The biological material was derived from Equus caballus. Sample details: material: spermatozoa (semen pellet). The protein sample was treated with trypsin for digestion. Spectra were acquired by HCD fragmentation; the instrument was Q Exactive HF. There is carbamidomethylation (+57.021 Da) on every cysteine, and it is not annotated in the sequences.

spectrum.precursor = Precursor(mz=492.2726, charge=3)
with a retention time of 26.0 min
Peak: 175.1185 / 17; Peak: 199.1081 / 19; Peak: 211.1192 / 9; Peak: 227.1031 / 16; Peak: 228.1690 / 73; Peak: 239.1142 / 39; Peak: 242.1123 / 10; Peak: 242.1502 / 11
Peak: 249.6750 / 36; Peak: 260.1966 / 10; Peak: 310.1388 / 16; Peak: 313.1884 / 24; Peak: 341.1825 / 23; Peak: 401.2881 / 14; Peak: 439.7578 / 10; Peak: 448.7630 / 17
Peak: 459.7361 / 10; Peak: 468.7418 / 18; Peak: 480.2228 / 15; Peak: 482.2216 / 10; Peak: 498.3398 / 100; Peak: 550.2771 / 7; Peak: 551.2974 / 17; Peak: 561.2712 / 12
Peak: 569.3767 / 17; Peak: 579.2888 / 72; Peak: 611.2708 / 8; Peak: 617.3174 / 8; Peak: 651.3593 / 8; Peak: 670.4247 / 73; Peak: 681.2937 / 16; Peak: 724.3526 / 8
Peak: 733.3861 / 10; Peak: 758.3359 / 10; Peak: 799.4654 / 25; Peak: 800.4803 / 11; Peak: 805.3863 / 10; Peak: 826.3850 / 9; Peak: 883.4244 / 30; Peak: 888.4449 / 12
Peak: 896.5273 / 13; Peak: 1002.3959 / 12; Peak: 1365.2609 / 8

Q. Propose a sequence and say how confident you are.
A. THPSGVPETAPLIR - almost certain

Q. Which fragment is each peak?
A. {"y1": 175.12, "int. PE-CO": 199.11, "a2": 211.12, "int. PE": 227.10, "b2": 239.11, "int. PSG": 242.11, "y4++": 249.68, "int. PSGV": 341.18, "y3": 401.29, "y8-H2O++": 439.76, "y8++": 448.76, "b5": 480.22, "y4": 498.34, "a6": 551.30, "b6-H2O": 561.27, "y5": 569.38, "b6": 579.29, "y6": 670.42, "y7": 799.47, "b8": 805.39, "y8": 896.53}

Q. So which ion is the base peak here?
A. m/z 498.3398 is assigned as y4, that is, the last 4 residues (PLIR), charge 1+.

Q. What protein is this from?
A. Tyrosine-protein kinase receptor (ROS1, F6XJD0), residues 197 to 210.

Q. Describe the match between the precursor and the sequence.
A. The m/z should be 492.2719 in theory, so the error is +1.3 ppm.